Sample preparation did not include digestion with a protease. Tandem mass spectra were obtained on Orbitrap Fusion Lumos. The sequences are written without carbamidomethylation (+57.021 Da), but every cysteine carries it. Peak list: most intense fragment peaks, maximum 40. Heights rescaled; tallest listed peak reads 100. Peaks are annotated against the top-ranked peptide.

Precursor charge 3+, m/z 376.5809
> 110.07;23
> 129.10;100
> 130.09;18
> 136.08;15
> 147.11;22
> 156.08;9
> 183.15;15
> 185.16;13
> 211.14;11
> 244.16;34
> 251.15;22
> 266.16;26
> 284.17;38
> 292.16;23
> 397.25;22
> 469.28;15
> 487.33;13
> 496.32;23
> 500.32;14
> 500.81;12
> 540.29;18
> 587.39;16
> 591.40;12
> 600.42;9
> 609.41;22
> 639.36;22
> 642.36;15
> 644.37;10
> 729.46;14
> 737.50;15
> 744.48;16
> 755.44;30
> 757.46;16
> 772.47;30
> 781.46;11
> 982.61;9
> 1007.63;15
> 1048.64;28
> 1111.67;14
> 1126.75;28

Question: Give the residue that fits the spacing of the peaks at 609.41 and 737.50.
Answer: The spacing comes out at 128.09. That corresponds to lysine (K), residue mass 128.09.

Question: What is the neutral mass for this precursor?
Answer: A neutral mass of 1126.721 Da follows from (m/z − 1.00728) × 3.

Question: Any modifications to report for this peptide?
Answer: Modifications to report: none.

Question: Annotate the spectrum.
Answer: 147.11 (y1); 284.17 (y2); 397.25 (y3); 496.32 (y4); 609.41 (y5); 737.50 (y6); 500.32 (y8^2); 129.10 (y1-H2O); 130.09 (y1-NH3); 266.16 (y2-H2O); 982.61 (y8-NH3); 211.14 (b2-NH3); 110.07 (Imm-H); 136.08 (Imm-Y)

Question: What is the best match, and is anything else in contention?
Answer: KVYKLVIHK
Assignment confidence: 99%